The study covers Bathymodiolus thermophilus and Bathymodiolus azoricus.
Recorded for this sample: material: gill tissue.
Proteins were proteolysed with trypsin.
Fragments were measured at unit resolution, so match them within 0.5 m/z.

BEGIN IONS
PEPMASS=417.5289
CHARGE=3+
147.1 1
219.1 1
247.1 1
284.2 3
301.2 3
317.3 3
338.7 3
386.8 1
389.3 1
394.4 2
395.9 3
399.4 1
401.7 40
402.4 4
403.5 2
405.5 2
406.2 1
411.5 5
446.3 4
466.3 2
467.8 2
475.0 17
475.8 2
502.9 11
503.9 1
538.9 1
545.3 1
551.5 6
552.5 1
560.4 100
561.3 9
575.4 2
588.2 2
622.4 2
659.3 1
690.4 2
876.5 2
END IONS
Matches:
* MDKWDEEAVK 99%
Modifications: none
Molecular formula: C54H83N13O19S
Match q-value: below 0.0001
Observed mass: 1249.565 Da
Peak annotations:
mz,ion
317.3,y3
338.7,b5^2
446.3,y4
467.8,b7^2
502.9,y8^2
551.5,y9-H2O^2
560.4,y9^2
575.4,y5
690.4,y6
876.5,y7